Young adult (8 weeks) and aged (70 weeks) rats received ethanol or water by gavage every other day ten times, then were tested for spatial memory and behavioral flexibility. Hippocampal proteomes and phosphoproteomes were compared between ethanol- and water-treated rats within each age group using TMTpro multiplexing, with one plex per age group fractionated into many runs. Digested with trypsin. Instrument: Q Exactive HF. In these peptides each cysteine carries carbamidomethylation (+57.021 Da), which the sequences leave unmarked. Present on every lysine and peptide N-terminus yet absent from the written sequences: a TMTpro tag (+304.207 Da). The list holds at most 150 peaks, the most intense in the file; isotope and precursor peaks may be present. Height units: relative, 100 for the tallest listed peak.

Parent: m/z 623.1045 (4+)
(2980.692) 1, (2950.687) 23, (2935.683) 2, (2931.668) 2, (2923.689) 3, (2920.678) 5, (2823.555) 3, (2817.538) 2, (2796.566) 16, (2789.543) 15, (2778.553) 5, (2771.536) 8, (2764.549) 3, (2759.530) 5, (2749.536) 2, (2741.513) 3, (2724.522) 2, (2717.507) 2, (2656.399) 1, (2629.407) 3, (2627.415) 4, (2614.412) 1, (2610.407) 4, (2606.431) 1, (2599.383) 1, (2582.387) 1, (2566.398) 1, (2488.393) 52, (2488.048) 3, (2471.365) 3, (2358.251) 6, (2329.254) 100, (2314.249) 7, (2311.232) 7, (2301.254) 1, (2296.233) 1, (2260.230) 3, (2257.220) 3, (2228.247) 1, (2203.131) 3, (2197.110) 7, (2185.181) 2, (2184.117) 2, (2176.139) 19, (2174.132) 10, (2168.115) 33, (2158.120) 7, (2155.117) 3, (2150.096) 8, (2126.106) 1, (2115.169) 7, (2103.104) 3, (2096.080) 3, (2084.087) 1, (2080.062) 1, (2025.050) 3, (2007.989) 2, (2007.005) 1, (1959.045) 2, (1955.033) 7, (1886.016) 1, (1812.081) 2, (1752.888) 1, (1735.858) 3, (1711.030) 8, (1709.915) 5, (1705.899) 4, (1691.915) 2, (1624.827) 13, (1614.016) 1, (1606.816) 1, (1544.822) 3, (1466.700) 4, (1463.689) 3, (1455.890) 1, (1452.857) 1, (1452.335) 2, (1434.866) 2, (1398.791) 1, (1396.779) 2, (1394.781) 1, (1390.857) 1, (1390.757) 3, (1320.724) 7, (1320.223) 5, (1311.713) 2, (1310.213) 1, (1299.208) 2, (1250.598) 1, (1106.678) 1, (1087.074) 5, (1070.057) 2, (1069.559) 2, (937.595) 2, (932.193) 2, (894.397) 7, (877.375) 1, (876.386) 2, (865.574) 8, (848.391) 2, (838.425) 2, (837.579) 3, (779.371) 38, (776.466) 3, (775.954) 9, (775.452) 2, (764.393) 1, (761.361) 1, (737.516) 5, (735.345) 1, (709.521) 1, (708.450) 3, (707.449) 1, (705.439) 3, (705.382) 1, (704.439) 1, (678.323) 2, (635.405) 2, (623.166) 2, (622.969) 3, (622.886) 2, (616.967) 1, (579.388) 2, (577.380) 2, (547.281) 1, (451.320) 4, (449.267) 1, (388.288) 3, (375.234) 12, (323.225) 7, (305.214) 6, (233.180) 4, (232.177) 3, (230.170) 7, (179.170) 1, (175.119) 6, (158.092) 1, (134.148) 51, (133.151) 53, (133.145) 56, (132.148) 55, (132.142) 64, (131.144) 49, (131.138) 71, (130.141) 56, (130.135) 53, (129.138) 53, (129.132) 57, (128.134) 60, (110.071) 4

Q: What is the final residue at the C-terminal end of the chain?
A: Arginine (R)

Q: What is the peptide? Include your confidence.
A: KQPGSGKN(+0.98)TMGDLSR - 0.99

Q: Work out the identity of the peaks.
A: 175.119 y1+ +R | 375.234 y3+ +LS | 547.281 y5+ +GD | 678.323 y6+ +M | 779.371 y7+ +T | 894.397 y8+ +N(+0.98) | 764.393 y12++ | 1624.827 y13+ +P | 1752.888 y14+ +Q | 737.516 b1+ +K | 865.574 b2+ +Q | 1106.678 b5+ +PGS | 1711.030 b8+ +GKN(+0.98) | 1812.081 b9+ +T | 2115.169 b12+ +MGD | 2228.247 b13+ +L | 158.092 y1-NH3+ | 761.361 y7-H2O+ | 876.386 y8-H2O+ | 877.375 y8-NH3+ | 1606.816 y13-H2O+ | 1735.858 y14-NH3+ | 709.521 a1+ | 837.579 a2+ | 305.214 tag ion | 128.134 reporter ion | 129.132 reporter ion | 129.138 reporter ion | 130.135 reporter ion | 130.141 reporter ion | 131.138 reporter ion | 131.144 reporter ion | 132.142 reporter ion | 132.148 reporter ion | 133.145 reporter ion | 133.151 reporter ion | 134.148 reporter ion

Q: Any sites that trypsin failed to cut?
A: Cleavage was missed after K1 and K7, for a total of 2.

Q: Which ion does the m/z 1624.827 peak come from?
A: The peak at m/z 1624.827 comes from y13+, that is, the last 13 residues (PGSGKNTMGDLSR), charge 1+.

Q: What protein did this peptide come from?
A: Neuronal pentraxin-1 (Nptx1, P47971), residues 109 to 123.

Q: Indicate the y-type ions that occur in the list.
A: y1, y3, y5, y6, y7, y8, y12, y13 and y14.